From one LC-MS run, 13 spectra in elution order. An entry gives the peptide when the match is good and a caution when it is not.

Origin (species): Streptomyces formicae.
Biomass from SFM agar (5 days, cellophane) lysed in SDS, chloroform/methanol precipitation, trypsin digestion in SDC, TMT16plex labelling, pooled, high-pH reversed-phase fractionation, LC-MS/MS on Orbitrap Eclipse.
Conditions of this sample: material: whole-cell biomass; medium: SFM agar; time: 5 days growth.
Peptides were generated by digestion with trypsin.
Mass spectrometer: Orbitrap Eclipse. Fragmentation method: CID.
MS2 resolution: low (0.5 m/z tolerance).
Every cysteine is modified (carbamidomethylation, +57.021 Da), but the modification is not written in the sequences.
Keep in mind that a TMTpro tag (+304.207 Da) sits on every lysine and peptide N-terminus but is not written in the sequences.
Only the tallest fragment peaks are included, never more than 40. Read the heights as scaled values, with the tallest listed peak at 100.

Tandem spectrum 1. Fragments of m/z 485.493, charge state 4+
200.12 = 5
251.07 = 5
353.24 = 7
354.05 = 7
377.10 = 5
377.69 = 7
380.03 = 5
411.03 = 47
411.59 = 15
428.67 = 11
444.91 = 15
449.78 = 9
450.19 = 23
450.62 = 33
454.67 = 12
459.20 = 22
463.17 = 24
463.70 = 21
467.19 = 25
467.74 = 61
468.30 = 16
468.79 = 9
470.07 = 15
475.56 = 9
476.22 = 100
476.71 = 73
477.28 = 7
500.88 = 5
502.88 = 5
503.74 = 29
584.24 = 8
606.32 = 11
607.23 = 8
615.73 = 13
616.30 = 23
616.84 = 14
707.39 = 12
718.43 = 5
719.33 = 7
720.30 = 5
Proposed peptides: none found

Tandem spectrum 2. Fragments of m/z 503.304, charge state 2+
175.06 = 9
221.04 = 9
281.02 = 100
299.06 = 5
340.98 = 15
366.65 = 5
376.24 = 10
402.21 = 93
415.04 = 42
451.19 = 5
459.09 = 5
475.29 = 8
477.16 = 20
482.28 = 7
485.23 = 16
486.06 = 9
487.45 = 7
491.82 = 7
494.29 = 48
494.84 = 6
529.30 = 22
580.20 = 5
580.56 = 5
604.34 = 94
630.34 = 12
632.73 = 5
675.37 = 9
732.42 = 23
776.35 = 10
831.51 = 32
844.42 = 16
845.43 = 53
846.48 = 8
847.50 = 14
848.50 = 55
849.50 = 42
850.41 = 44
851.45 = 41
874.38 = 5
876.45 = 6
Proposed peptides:
1. AVEAGVR - moderate
Fragment ions: 175.06 is y1+, 376.24 is b1+, 402.21 is y4+, 475.29 is b2+, 494.29 is parent-H2O++, 604.34 is b3+, 630.34 is y6+, 675.37 is b4+, 732.42 is b5+, 831.51 is b6+

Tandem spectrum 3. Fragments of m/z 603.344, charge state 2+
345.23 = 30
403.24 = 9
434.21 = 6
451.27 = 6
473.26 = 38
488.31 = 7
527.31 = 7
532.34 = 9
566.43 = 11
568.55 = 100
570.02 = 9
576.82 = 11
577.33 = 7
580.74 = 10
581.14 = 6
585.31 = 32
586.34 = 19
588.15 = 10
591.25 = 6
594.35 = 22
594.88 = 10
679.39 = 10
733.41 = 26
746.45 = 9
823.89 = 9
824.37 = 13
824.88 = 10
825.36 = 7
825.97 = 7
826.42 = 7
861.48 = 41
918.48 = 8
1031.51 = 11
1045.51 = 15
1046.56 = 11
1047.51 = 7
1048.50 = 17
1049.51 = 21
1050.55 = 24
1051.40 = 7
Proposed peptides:
1. EQAIDGLR - low
2. EQALDGLR - very low
Fragment ions under the best match: 345.23 is y3+, 434.21 is b1+, 594.35 is parent-H2O++, 746.45 is b4+, 861.48 is b5+, 918.48 is b6+, 1031.51 is b7+

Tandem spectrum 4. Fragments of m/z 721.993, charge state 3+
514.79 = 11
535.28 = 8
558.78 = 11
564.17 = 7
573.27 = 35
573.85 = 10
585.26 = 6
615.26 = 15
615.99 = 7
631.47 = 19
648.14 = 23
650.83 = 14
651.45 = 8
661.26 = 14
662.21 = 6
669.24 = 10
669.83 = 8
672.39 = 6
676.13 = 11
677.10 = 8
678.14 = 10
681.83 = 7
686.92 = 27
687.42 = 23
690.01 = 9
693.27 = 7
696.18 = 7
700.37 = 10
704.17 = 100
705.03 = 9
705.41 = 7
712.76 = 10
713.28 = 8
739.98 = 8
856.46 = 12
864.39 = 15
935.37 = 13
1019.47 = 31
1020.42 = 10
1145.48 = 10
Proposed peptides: no peptide assigned

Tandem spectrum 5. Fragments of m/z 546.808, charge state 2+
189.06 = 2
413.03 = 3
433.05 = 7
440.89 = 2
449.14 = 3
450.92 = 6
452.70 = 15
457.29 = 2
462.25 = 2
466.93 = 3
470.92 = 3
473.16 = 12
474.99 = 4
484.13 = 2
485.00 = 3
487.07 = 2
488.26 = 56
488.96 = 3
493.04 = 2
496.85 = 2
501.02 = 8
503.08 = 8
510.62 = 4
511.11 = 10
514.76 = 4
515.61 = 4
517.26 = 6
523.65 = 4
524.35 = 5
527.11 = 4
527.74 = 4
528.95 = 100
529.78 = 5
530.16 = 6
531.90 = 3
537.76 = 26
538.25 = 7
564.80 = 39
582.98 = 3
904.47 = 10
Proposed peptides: no confident match

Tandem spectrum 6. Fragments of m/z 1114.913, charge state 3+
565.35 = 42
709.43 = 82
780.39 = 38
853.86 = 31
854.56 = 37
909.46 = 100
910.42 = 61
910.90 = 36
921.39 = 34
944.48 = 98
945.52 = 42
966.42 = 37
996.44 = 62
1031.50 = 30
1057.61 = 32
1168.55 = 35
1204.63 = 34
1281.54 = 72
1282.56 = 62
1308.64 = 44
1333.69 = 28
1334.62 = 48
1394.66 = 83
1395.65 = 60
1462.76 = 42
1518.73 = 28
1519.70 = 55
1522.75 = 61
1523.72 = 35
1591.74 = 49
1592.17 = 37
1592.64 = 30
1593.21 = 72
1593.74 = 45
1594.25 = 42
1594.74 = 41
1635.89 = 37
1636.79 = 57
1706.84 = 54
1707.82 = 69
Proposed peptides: no reliable match

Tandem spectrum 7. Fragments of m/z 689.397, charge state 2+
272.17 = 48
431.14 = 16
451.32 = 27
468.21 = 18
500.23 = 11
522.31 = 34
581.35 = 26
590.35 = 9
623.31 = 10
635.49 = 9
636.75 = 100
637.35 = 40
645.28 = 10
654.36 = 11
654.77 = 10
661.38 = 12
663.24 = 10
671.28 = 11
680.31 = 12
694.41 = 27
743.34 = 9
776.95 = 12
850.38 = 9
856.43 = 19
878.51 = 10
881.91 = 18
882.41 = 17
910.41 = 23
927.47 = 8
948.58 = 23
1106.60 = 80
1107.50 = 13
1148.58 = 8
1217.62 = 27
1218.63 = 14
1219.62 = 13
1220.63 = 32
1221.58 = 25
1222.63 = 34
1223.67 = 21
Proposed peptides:
1. YLLPWEPR - low
Fragment ions: 272.17 is y2+, 468.21 is b1+, 581.35 is b2+, 680.31 is parent-H2O++, 694.41 is b3+, 910.41 is y7+, 1106.60 is b6+, 1107.50 is b6+ isotope

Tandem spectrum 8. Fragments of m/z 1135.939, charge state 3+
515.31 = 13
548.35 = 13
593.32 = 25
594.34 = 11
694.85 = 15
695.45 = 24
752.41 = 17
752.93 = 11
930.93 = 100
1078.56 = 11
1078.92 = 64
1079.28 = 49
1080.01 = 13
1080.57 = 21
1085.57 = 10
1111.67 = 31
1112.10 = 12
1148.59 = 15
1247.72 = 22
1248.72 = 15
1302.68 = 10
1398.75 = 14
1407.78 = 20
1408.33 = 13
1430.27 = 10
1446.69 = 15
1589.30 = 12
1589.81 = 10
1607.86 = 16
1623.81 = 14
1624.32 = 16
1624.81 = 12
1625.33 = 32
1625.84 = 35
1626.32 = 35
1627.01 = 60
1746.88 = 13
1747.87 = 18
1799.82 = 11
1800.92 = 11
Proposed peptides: not identified

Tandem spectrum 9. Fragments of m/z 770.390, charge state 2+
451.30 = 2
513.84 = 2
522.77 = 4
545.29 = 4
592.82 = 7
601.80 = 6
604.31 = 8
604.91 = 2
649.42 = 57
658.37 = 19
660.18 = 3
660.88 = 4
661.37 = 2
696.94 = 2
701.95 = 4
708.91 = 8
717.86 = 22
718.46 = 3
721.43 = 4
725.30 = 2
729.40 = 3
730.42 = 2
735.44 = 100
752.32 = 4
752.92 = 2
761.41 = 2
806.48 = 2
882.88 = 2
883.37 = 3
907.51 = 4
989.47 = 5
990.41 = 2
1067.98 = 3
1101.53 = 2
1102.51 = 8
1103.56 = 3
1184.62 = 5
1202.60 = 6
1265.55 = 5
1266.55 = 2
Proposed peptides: no peptide assigned

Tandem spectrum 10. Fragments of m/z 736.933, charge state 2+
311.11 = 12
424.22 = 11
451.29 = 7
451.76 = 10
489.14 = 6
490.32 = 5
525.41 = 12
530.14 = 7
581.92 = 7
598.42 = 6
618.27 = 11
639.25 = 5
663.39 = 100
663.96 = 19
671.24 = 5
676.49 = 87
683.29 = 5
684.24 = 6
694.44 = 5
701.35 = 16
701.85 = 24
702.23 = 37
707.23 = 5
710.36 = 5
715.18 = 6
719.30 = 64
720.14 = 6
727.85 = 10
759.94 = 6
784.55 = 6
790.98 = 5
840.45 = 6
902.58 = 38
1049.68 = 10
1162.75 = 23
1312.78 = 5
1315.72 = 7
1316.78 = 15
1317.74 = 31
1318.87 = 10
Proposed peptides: unidentified

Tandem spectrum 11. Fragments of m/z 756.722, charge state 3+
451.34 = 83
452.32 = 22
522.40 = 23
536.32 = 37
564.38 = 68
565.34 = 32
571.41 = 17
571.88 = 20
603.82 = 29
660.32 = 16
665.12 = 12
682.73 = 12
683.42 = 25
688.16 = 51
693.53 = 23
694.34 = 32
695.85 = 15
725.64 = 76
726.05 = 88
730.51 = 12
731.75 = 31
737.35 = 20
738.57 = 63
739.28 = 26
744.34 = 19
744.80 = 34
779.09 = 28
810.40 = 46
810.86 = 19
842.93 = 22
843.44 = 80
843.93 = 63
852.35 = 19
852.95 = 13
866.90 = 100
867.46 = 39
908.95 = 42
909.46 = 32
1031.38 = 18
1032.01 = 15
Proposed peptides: none found

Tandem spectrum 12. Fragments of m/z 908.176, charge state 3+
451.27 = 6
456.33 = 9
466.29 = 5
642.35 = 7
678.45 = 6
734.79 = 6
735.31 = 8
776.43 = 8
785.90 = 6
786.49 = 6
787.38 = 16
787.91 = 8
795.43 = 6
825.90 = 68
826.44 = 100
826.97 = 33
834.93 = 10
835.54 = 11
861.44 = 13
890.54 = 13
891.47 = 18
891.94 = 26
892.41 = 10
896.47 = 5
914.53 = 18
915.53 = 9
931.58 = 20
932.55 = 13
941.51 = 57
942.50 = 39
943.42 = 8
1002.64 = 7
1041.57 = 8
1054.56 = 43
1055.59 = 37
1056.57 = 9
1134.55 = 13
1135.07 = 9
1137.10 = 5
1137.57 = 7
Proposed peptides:
1. GGLPEGVPSVSLATVLPMAWPALR - low
Fragment ions: 456.33 is y4+, 642.35 is y5+, 734.79 is b13++, 776.43 is b14-H2O++, 787.38 is a6+, 825.90 is b15-H2O++, 834.93 is b15++, 891.94 is b16++, 914.53 is b7+, 915.53 is b7+ isotope, 941.51 is y8+, 942.50 is y8+ isotope, 1054.56 is y9+, 1134.55 is b20++

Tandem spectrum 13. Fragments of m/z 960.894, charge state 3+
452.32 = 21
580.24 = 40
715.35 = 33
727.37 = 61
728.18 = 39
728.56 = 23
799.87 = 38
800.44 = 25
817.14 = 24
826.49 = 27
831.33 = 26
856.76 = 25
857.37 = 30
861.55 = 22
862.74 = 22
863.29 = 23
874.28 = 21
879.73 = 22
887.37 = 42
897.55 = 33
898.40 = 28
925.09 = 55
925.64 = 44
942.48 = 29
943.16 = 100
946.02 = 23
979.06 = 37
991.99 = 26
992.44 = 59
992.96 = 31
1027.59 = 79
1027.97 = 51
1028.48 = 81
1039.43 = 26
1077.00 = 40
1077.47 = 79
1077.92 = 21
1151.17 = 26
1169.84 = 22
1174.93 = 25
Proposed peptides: unidentified